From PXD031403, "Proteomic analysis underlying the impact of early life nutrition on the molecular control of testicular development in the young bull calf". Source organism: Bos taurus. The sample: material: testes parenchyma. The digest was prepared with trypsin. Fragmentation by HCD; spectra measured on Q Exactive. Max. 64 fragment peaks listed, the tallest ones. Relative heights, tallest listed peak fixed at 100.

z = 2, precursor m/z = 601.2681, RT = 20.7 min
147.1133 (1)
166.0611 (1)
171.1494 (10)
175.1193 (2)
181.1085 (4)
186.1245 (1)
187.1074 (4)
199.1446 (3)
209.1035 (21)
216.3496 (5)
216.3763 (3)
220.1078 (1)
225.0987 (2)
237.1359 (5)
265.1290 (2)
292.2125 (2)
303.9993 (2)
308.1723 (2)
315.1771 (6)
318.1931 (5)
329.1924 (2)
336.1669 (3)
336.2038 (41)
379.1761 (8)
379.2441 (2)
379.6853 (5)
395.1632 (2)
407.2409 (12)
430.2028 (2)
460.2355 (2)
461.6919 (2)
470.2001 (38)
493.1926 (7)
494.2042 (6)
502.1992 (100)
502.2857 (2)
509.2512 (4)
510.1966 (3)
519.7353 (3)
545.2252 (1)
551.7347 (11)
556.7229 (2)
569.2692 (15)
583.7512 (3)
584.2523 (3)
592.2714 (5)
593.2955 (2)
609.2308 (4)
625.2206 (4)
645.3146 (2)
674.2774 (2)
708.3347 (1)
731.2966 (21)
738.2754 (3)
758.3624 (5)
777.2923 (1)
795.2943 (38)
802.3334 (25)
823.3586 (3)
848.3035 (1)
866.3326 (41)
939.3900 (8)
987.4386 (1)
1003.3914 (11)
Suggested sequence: VVHAGEDDM[Oxidation]GR
How sure: confident
Alternative assignments: none
Modifications: oxidation on M9
Chemical formula: C47H76N16O19S
Calculated monoisotopic mass: 1200.5193 Da
Intensity explained: 85%
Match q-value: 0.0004
Organism: Bos taurus
Peptide ends: one end was not made by the enzyme
Residues the ladder does not order: M9-G10
Peaks accounted for:
502.1992	y9 2+
866.3326	y8
336.2038	b3
470.2001	y9-CH4SO 2+
795.2943	y7
802.3334	y8-CH4SO
731.2966	y7-CH4SO
209.1035	int HA
569.2692	parent-CH4SO 2+
407.2409	b4
551.7347	y10 2+
1003.3914	y9
171.1494	a2
379.1761	y3
939.3900	y9-CH4SO
493.1926	y9-H2O 2+
494.2042	y4
315.1771	y3-CH4SO
318.1931	b3-H2O
237.1359	int VH
181.1085	int HA-CO
609.2308	y5
823.3586	b8
738.2754	y6
199.1446	b2
519.7353	y10-CH4SO 2+
175.1193	y1
430.2028	y4-CH4SO
379.2441	a4
674.2774	y6-CH4SO
308.1723	int VHA
777.2923	y7-H2O
708.3347	b7